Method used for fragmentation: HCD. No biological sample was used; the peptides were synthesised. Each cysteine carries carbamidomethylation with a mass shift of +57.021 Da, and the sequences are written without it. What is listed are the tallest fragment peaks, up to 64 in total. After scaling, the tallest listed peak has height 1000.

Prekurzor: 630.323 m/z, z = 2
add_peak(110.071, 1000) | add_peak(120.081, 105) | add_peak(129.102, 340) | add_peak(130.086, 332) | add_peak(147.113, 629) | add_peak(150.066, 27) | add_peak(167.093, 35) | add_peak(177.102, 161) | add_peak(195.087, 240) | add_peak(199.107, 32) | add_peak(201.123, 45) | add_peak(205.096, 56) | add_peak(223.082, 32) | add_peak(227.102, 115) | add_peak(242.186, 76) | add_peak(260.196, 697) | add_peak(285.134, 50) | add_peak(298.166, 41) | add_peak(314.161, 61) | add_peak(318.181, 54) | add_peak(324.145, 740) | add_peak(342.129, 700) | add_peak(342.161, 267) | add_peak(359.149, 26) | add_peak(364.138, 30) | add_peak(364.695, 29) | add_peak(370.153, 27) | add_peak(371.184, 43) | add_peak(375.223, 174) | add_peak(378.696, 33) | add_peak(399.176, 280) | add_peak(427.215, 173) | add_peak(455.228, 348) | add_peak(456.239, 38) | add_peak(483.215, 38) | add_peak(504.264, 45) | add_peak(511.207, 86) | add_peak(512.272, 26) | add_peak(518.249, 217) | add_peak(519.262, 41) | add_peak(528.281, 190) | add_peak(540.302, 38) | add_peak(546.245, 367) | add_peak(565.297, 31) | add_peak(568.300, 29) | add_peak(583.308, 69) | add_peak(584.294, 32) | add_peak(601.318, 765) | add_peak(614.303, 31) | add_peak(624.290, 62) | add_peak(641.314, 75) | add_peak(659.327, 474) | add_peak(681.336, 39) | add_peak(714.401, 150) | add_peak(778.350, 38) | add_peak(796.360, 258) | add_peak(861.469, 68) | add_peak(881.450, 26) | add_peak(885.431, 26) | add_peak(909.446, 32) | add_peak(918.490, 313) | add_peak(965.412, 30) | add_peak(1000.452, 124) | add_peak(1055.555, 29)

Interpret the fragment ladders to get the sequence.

Precursor: m/z 630.323; charge: 2+; neutral mass: 1258.631 Da.

y ladder as read from the C-terminus, with water plus a proton (19.018) as the base:
y1 147.113: +128.095 = K
y2 260.196: +113.083 = L/I
y3 375.223: +115.027 = D
y4 504.264: +129.041 = E
y5 601.318: +97.054 = P
y6 714.401: +113.083 = L/I
y7 861.469: +147.068 = F
y8 918.490: +57.021 = G
y9 1055.555: +137.065 = H
The last y ion falls 204.08 short of MH+, which corresponds to a gap that may be F + G (this step gives no order)

b series, read from the N-terminus, starting from a proton (1.007):
b2 205.096: +204.089 = a gap that may be F + G (this step gives no order)
b4 399.176: +194.080 = a gap that may be G + H (this step gives no order)
b5 546.245: +147.069 = F
b6 659.327: +113.082 = L/I
b8 885.431: +226.104 = a gap that may be E + P (this step gives no order)
b9 1000.452: +115.021 = D
From the final b ion to the whole peptide (MH+ minus water): 241.18 = a gap that may be K + L/I (this step gives no order)

These steps get as far as [204.089]HGFLPEDLK, leaving the gaps open. Leu and Ile weigh the same, so both are written L.

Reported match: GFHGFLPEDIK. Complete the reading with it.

GF weighs 204.090, for the gap of 204.089.
Total: 1258.635 Da calculated, 1258.631 Da from the precursor.

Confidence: 99%
Fragment assignments: 110.071 (imm. H) | 120.081 (imm. F) | 129.102 (y1-H2O) | 130.086 (y1-NH3) | 147.113 (y1) | 167.093 (internal HG-CO) | 177.102 (a2) | 195.087 (internal HG) | 199.107 (internal PE-CO) | 205.096 (b2) | 227.102 (internal PE) | 242.186 (y2-H2O) | 260.196 (y2) | 285.134 (internal FH) | 314.161 (a3) | 318.181 (internal GFL) | 324.145 (b3-H2O) | 342.129 (internal PED) | 371.184 (a4) | 375.223 (y3) | 378.696 (b7++) | 399.176 (b4) | 504.264 (y4) | 518.249 (a5) | 528.281 (y9++) | 546.245 (b5) | 583.308 (y5-H2O) | 584.294 (y5-NH3) | 601.318 (y5) | 641.314 (b6-H2O) | 659.327 (b6) | 714.401 (y6) | 861.469 (y7) | 885.431 (b8) | 918.490 (y8) | 1000.452 (b9) | 1055.555 (y9)